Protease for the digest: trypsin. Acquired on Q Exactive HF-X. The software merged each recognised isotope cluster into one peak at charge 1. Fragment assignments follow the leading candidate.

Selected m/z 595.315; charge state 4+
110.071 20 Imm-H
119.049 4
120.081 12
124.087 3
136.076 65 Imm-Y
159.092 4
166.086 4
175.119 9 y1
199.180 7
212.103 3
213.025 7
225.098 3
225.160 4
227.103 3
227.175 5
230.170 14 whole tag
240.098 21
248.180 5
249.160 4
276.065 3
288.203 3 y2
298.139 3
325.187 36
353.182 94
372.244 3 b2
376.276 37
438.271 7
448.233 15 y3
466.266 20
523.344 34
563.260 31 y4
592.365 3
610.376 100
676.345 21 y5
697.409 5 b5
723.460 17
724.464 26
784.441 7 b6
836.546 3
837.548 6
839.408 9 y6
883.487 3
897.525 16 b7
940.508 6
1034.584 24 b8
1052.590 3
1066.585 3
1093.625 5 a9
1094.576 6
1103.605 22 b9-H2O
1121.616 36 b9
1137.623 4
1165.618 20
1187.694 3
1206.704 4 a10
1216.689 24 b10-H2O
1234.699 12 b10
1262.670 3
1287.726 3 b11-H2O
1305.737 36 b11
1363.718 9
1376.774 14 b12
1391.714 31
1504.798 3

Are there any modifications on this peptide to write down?
Yes; a TMT 6/10/11-plex tag on the N-terminus and carbamidomethylation on C17.

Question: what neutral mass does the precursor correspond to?
By the relation M = (m/z − 1.00728) × 4, M is 2377.231 Da.

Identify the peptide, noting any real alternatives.
1. [TMT6plex]-AAPLDSIHSLAAYYIDC[Carbamidomethyl]IR	0.99

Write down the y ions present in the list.
y1, y2, y3, y4, y5 and y6.